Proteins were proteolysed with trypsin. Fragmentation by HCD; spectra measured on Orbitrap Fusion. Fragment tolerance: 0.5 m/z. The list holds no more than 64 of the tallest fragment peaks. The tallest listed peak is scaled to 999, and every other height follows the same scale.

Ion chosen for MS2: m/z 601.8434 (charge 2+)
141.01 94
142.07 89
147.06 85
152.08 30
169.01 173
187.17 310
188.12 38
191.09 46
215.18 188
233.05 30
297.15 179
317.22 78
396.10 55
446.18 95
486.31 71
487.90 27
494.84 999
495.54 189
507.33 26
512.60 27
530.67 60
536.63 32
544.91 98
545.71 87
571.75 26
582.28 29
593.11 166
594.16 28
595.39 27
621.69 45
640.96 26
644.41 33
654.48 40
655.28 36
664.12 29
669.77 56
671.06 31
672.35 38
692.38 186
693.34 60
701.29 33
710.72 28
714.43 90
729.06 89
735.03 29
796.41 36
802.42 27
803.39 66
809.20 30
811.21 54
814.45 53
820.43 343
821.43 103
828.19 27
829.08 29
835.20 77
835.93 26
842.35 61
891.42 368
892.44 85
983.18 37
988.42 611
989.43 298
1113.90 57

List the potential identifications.
ITPAQVFEGIK
Conf.: 0.99

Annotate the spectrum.
147.06,y1
187.17,a2
215.18,b2
297.15,y5²⁺
317.22,y3
446.18,y4
494.84,y9²⁺
582.28,a6
692.38,y6
693.34,y6 13C
802.42,y7-H2O
803.39,y7-NH3
820.43,y7
821.43,y7 13C
891.42,y8
892.44,y8 13C
988.42,y9
989.43,y9 13C